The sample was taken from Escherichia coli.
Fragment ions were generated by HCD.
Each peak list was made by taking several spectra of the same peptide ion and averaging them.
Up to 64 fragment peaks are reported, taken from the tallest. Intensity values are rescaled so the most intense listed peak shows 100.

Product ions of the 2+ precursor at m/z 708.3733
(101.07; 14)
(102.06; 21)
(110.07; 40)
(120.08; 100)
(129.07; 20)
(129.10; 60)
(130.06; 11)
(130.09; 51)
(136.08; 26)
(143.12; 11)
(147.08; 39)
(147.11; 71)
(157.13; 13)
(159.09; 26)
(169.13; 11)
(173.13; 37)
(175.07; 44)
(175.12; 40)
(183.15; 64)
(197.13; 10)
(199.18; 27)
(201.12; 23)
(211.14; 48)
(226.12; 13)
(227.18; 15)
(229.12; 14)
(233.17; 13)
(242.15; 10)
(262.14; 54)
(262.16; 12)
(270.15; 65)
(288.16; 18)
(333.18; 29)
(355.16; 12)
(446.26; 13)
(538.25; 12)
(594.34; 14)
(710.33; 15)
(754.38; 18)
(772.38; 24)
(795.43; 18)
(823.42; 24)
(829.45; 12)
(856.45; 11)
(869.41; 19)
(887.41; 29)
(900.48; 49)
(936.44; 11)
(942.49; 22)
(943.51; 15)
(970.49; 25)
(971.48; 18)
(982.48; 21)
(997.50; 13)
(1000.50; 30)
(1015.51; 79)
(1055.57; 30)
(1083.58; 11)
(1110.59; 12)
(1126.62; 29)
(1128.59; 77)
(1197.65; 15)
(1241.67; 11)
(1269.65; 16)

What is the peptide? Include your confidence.
SSILDATIFLADK with a sodium ion in place of a proton (+21.982 Da); the site is not settled
How sure: near certain, 99%

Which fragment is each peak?
ion	m/z
y1+	147.11
y2+	262.14
y3+	333.18
y4+	446.26
y9+	1015.51
y10+	1128.59
y11+	1241.67
b2+	175.07
b3+	288.16
b5+	538.25
b7+	710.33
b8+	823.42
b9+	970.49
b10+	1083.58
b12+	1269.65
y1-H2O+	129.10
y1-NH3+	130.09
y9-H2O+	997.50
y10-H2O+	1110.59
b3-H2O+	270.15
a2+	147.08
a8+	795.43
a9+	942.49
a10+	1055.57
SI-CO internal	173.13
IL-CO internal	199.18
SI internal	201.12
IL internal	227.18
imm F	120.08
a9+ M+1	943.51
b9+ M+1	971.48

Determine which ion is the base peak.
The ion observed at m/z 120.08 is imm F. It represents the immonium ion of phenylalanine.

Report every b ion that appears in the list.
b2, b3, b5, b7, b8, b9, b10 and b12.